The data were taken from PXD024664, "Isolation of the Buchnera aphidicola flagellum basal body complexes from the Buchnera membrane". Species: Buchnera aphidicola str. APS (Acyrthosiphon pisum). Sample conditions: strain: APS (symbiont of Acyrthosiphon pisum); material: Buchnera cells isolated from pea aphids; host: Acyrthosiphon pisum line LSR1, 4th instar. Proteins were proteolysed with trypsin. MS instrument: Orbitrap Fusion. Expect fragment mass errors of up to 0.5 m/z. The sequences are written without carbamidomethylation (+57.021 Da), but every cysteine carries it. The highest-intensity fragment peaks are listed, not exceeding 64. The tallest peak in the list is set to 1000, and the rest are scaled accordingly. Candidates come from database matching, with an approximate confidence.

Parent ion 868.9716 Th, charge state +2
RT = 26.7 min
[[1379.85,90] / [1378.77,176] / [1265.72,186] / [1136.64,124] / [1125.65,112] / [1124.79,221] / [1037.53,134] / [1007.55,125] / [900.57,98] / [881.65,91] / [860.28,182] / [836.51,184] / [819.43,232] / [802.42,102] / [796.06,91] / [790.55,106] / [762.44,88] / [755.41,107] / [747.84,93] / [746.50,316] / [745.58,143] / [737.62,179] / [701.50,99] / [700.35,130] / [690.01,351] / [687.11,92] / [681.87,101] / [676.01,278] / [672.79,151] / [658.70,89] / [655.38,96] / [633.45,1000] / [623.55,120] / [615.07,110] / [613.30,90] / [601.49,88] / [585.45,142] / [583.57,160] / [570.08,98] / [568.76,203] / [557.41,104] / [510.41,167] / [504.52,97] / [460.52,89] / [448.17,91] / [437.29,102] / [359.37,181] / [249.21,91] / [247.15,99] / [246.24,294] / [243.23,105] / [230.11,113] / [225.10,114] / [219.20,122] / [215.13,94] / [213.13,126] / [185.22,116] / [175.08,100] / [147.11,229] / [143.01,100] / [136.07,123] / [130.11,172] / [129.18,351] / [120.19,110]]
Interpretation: VFQTHSHGIEEILVK (99%)
Modifications: none
Elemental formula: C79H125N21O23
Theoretical neutral mass: 1735.9257 Da
Identified fragments:
y1	147.11
y2	246.24
y3	359.37
y5	601.49
y8	900.57
y9	1037.53
y10	1124.79
b5	613.30
b6	700.35
b9	1007.55
b9^2+	504.52
b10	1136.64
b11	1265.72
b11^2+	633.45
b12	1378.77
b12^2+	690.01
y1-18	129.18
a2	219.20
a5	585.45
b7-18 or y14^2+	819.43
parent-18^2+	860.28
imm(F)	120.19
y10 13C	1125.65
b12 13C	1379.85